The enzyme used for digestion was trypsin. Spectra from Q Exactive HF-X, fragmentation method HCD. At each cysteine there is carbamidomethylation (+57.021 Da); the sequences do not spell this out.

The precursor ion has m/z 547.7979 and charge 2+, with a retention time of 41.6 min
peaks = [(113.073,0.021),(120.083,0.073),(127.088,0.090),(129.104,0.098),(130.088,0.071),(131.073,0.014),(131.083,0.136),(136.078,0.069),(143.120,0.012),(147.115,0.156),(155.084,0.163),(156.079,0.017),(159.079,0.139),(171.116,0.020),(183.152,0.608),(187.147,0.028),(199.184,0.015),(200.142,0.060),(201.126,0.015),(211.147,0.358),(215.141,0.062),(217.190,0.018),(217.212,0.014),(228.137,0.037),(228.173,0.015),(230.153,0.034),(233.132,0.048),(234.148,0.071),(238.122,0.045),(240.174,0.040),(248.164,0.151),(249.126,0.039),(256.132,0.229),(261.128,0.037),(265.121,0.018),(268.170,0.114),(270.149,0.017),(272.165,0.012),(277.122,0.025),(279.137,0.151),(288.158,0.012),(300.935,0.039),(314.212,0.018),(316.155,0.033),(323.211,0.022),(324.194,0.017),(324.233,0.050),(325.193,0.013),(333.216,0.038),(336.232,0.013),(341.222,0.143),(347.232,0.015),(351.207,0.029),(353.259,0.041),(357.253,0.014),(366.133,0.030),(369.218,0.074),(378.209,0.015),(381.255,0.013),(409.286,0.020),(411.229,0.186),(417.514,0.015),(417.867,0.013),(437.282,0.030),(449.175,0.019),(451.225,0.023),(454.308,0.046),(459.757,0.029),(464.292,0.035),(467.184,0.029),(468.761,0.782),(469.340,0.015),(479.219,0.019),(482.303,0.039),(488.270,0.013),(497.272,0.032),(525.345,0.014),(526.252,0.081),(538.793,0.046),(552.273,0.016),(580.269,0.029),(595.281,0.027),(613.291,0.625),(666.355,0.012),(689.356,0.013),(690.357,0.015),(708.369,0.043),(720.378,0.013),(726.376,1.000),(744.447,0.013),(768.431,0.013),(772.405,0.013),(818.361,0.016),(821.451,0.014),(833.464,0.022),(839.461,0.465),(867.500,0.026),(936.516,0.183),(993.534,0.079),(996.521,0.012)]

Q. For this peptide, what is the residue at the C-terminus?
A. K, lysine.

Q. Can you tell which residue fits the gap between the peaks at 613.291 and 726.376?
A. Measured gap 113.085 versus residue mass 113.084: a match to leucine or isoleucine (L/I).

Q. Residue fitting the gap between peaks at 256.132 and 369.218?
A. Between the peaks lies a gap of 113.086, matching leucine or isoleucine (L/I), for which the residue mass is 113.084.

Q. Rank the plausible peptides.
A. TGPLLSDYTK (confidence 0.99)

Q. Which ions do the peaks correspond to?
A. 127.088 [int GP-CO], 129.104 [y(1)-H2O], 130.088 [y(1)-NH3], 131.083 [a(2)], 136.078 [imm(Y)], 147.115 [y(1)], 155.084 [int GP], 159.079 [b(2)], 183.152 [int PL-CO], 201.126 [int LS], 211.147 [int PL], 228.137 [a(3)], 230.153 [y(2)-H2O], 238.122 [b(3)-H2O], 248.164 [y(2)], 256.132 [b(3)], 265.121 [int YT], 268.170 [int GPL], 314.212 [int LLS], 316.155 [int LSD], 324.233 [int PLL], 341.222 [a(4)], 351.207 [b(4)-H2O], 366.133 [int SDY], 369.218 [b(4)], 381.255 [int GPLL], 411.229 [y(3)], 454.308 [a(5)], 459.757 [y(8)-H2O 2+], 464.292 [b(5)-H2O], 467.184 [int SDYT], 468.761 [y(8) 2+], 479.219 [int LSDY], 482.303 [b(5)], 488.270 [y(9)-H2O 2+], 497.272 [y(9) 2+], 538.793 [p-H2O 2+], 595.281 [y(5)-H2O], 613.291 [y(5)], 666.355 [b(7)-H2O], 689.356 [int PLLSDY], 708.369 [y(6)-H2O], 726.376 [y(6)], 821.451 [y(7)-H2O], 839.461 [y(7)], 936.516 [y(8)], 993.534 [y(9)]

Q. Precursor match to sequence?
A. The calculated m/z is 547.7900, so the error is +14.3 ppm.

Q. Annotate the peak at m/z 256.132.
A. The peak at m/z 256.132 is assigned to b(3), which represents the first 3 residues (TGP), charge 1+.